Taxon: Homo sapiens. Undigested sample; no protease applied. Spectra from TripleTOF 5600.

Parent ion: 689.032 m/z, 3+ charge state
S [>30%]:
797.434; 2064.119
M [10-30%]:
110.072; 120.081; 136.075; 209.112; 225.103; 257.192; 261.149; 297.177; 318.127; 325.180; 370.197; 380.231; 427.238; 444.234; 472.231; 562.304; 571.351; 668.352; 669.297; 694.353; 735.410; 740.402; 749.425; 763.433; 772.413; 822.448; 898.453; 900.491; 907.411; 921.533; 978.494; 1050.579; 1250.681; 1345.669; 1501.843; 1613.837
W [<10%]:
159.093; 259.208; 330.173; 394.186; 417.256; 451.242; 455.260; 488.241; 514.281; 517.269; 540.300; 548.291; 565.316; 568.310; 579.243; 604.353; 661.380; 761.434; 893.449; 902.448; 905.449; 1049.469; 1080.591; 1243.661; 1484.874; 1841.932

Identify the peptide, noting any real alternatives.
- M(+15.99)PQVPVFTVEVKNYGVKN [0.99]

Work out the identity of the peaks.
120.081 imm. F, 136.075 imm. Y, 261.149 y2, 330.173 internal TVE, 417.256 y4, 444.234 a4, 472.231 b4, 517.269 y9-NH3 2+, 604.353 b6-CH4SO, 668.352 b6, 694.353 y6, 740.402 y13-NH3 2+, 797.434 y14 2+, 822.448 y7, 898.453 b8-H2O, 921.533 y8, 1050.579 y9, 1080.591 b10-CH4SO, 1243.661 b11, 1250.681 y11

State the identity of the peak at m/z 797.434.
The ion y14 2+ accounts for m/z 797.434: the last 14 residues (PVFTVEVKNYGVKN), charge 2+.

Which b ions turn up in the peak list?
b4, b6 and b11.

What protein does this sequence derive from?
Interferon gamma receptor 1 (IFNGR1, P15260), residues 53 to 70.